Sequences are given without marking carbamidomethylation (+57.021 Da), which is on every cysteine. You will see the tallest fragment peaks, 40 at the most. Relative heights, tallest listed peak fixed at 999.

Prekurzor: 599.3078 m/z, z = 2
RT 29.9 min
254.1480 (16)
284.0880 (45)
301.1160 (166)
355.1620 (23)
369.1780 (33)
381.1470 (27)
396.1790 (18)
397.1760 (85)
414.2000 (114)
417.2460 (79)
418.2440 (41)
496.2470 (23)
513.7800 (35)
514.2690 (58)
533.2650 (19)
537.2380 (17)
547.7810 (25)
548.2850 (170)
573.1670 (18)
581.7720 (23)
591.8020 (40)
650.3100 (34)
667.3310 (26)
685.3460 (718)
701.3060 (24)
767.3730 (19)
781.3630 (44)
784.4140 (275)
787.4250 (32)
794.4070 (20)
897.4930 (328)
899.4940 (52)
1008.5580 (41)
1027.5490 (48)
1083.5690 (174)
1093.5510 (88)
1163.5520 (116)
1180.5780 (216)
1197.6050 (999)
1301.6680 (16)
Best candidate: NGELVHMLER
Estimated confidence: 99%
Modified residues: none
Elemental formula: C50H84N16O16S
Cleavages seen: 7 of 9
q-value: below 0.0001
Assigned peaks: 417.2460 = y3 +LER; 548.2850 = y4 +M; 685.3460 = y5 +H; 784.4140 = y6 +V; 897.4930 = y7 +L; 513.7800 = y8(2+) +E; 1083.5690 = y9 +G; 301.1160 = b3 +NGE; 414.2000 = b4 +L; 781.3630 = b7 +VHM; 667.3310 = y5-H2O; 767.3730 = y6-NH3; 284.0880 = b3-NH3; 397.1760 = b4-NH3; 496.2470 = b5-NH3; 1197.6050 = prec

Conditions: Origin (species): Flavobacterium johnsoniae. Digestion was done with trypsin. Analysis was carried out on timsTOF Pro.